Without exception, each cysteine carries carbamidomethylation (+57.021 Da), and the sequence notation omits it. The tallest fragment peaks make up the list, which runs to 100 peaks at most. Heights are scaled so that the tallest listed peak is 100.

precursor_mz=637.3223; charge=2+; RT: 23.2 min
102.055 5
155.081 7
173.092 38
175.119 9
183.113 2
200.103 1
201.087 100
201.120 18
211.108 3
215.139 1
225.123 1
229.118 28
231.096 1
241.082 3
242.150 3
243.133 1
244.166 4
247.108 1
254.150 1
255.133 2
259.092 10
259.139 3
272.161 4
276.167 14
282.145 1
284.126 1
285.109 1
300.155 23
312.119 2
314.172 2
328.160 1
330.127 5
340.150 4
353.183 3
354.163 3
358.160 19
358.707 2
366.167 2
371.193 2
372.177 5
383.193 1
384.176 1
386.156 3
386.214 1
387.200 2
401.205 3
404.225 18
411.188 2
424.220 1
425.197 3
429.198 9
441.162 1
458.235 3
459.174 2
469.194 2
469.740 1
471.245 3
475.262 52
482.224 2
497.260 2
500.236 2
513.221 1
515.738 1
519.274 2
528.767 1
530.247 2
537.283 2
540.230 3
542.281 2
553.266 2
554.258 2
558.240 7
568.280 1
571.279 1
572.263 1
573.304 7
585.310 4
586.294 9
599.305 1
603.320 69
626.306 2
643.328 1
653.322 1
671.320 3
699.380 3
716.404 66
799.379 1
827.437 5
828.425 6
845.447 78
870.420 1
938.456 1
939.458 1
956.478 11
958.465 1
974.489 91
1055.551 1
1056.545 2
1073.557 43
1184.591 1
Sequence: AEVEELQAQTR
Probability: 99%
Modified residues: none | Formula: C52H88N16O21 | Precursor mass error: -0.7 ppm | Matched intensity: 89% | Observed mass: 1272.630 Da | Order taken from the database: A1-E2
Annotation:
m/z 102.055: imm(E)
m/z 173.092: a2
m/z 175.119: y1
m/z 200.103: QA internal
m/z 201.087: b2
m/z 211.108: EV-H2O internal
m/z 215.139: EL-CO internal
m/z 225.123: EL-H2O internal
m/z 229.118: EV internal
m/z 231.096: EE-CO internal
m/z 241.082: EE-H2O internal
m/z 242.150: LQ internal
m/z 243.133: EL internal
m/z 259.092: EE internal
m/z 259.139: y2-NH3
m/z 272.161: a3
m/z 276.167: y2
m/z 282.145: b3-H2O
m/z 300.155: b3
m/z 328.160: QAQ internal
m/z 340.150: EVE-H2O internal
m/z 353.183: ELQ-H2O internal
m/z 354.163: EEL-H2O internal
m/z 358.160: EVE internal
m/z 358.707: y6++
m/z 371.193: ELQ internal
m/z 372.177: EEL internal
m/z 386.214: y3-H2O
m/z 387.200: y3-NH3
m/z 401.205: a4
m/z 404.225: y3
m/z 411.188: b4-H2O
m/z 429.198: b4
m/z 458.235: y4-NH3
m/z 471.245: VEEL internal
m/z 475.262: y4
m/z 500.236: EELQ internal
m/z 528.767: y9-NH3++
m/z 530.247: a5
m/z 537.283: y9++
m/z 540.230: b5-H2O
m/z 558.240: b5
m/z 585.310: y5-H2O
m/z 586.294: y5-NH3
m/z 603.320: y5
m/z 643.328: a6
m/z 671.320: b6
m/z 699.380: y6-NH3
m/z 716.404: y6
m/z 799.379: b7
m/z 827.437: y7-H2O
m/z 828.425: y7-NH3
m/z 845.447: y7
m/z 870.420: b8
m/z 956.478: y8-H2O
m/z 974.489: y8
m/z 1055.551: y9-H2O
m/z 1073.557: y9
m/z 1184.591: y10-H2O

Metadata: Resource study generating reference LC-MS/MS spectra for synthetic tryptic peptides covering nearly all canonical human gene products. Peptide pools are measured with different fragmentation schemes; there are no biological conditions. Experimental condition: run type: standard. Ion dissociation was performed by HCD. Sample: chemically synthesised peptides.